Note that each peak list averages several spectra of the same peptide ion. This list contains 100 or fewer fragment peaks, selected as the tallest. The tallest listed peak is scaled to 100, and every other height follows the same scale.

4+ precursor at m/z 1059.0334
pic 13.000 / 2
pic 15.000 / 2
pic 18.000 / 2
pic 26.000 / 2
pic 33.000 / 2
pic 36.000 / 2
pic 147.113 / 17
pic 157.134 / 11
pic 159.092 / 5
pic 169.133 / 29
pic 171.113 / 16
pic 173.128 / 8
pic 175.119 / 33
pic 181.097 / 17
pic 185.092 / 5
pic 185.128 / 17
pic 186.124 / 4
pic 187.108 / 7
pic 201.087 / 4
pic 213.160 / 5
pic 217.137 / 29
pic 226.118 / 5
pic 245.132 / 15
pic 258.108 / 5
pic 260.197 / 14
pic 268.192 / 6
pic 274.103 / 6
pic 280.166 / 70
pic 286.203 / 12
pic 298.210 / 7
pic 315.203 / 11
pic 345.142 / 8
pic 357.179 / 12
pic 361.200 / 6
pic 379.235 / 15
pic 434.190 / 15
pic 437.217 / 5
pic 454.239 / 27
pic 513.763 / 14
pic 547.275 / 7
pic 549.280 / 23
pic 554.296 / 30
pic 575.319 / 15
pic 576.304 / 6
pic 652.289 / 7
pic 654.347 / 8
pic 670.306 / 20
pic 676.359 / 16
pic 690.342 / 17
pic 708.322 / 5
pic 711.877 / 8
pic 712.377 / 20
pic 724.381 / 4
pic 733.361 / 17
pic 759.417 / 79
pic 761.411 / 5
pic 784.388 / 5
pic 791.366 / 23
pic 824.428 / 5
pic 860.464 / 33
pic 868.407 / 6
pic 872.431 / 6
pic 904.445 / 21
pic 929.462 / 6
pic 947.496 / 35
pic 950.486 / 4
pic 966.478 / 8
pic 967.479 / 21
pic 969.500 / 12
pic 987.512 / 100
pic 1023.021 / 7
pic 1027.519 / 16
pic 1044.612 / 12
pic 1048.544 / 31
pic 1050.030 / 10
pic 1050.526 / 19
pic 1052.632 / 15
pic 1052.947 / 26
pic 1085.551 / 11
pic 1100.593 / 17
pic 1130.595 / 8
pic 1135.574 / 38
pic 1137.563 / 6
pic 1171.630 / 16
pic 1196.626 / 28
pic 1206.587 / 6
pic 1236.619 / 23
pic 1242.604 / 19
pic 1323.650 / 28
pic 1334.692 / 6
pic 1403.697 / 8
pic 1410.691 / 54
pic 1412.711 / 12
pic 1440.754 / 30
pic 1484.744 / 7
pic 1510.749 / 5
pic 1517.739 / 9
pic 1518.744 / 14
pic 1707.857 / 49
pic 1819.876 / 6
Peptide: MLPN(deam)N(deam)KPTATTVTAPVTVPTASTTEPTVSSTSTSTPISTWR, probable, 90%
Modifications: deamidation on N4 and deamidation on N5
Formula: C182H298N46O67S
Calculated monoisotopic mass: 4232.1046 Da
Explained intensity: 32%
Bonds covered: 13 of 40
From protein: Murein hydrolase activator NlpD (nlpD, P0ADA3)
Protein positions: 221-261
Identified fragments:
- y1+, 175.119
- y2+, 361.200
- y4+, 549.280
- y6+, 759.417
- y7+, 860.464
- y8+, 947.496
- y9+, 1048.544
- y10+, 1135.574
- y11+, 1236.619
- y12+, 1323.650
- y13+, 1410.691
- y16+, 1707.857
- b2+, 245.132
- y17-NH3+, 1819.876
- b28-NH3++, 1403.697
- a2+, 217.137
- int. PTAS, 357.179
- W immonium, 159.092

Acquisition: The sample analysed here came from Escherichia coli. The spectra were recorded with HCD fragmentation.